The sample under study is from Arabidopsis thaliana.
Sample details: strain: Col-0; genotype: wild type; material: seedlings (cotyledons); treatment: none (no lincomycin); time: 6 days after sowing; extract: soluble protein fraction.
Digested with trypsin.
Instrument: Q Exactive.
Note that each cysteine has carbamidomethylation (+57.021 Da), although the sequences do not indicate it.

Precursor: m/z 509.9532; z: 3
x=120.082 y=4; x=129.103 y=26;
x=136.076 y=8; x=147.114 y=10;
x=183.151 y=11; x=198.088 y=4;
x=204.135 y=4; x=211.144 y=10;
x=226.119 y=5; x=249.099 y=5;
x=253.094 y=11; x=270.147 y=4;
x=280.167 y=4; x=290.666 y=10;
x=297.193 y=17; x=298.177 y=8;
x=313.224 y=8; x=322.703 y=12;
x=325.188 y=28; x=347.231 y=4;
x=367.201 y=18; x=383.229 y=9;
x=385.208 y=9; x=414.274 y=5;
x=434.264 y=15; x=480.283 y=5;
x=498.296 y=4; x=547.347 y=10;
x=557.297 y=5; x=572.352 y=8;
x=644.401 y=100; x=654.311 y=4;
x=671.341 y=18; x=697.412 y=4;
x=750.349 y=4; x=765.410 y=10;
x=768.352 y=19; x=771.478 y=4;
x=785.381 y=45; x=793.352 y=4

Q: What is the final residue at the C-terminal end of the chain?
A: Lysine (K)

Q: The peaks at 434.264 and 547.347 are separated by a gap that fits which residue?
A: The match is leucine or isoleucine (L/I): gap 113.083, residue mass 113.084.

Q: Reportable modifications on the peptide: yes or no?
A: No modification to report.

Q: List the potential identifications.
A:
  KLAEDNNVPLSSIK [99%]

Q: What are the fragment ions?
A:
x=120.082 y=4 [n/a]; x=129.103 y=26 [y1-H2O];
x=136.076 y=8 [n/a]; x=147.114 y=10 [y1];
x=183.151 y=11 [int PL-CO]; x=198.088 y=4 [n/a];
x=204.135 y=4 [n/a]; x=211.144 y=10 [int PL];
x=226.119 y=5 [n/a]; x=249.099 y=5 [n/a];
x=253.094 y=11 [n/a]; x=270.147 y=4 [b5-H2O++];
x=280.167 y=4 [int PLS-H2O]; x=290.666 y=10 [n/a];
x=297.193 y=17 [n/a]; x=298.177 y=8 [int PLS];
x=313.224 y=8 [b3]; x=322.703 y=12 [y6++];
x=325.188 y=28 [n/a]; x=347.231 y=4 [y3];
x=367.201 y=18 [n/a]; x=383.229 y=9 [n/a];
x=385.208 y=9 [int PLSS]; x=414.274 y=5 [n/a];
x=434.264 y=15 [y4]; x=480.283 y=5 [n/a];
x=498.296 y=4 [int PLSSI]; x=547.347 y=10 [y5];
x=557.297 y=5 [b5]; x=572.352 y=8 [n/a];
x=644.401 y=100 [y6]; x=654.311 y=4 [b6-NH3];
x=671.341 y=18 [b6]; x=697.412 y=4 [n/a];
x=750.349 y=4 [n/a]; x=765.410 y=10 [n/a];
x=768.352 y=19 [b7-NH3]; x=771.478 y=4 [n/a];
x=785.381 y=45 [b7]; x=793.352 y=4 [n/a]

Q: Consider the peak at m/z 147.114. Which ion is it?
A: The ion y1 accounts for m/z 147.114: the last residue (K), charge 1+.

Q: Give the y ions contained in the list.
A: y1, y3, y4, y5 and y6.

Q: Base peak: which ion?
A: Ion: y6. m/z: 644.401. Corresponds to the last 6 residues (PLSSIK), charge 1+.